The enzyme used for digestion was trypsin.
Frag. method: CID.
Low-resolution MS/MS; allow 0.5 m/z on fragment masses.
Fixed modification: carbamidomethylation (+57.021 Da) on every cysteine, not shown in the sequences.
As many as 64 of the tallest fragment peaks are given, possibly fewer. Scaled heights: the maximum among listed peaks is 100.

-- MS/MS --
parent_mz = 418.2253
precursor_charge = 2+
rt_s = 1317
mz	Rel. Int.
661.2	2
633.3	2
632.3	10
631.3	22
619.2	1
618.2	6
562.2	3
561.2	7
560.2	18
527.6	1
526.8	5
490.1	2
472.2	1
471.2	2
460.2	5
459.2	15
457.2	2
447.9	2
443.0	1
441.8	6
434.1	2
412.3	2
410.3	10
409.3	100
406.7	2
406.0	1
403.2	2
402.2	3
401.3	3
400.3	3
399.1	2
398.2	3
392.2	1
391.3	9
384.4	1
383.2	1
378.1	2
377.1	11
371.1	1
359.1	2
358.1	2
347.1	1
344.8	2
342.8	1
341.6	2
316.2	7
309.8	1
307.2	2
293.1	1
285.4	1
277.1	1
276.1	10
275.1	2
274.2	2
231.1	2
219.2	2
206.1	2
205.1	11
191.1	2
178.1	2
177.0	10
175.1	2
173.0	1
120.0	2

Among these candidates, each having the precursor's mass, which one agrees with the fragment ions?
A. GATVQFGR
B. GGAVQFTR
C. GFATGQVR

Select C (GFATGQVR). Matches among the b and y ions: 3 for A, 5 for B and 13 for C.

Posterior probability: 0.99
Ion assignments: 175.1 y1, 177.0 a2, 205.1 b2, 276.1 b3, 316.2 y6++, 377.1 b4, 378.1 b4 iso1, 402.2 y3, 409.3 p-H2O++, 459.2 y4, 460.2 y4 iso1, 560.2 y5, 561.2 y5 iso1, 562.2 b6, 631.3 y6, 632.3 y6 iso1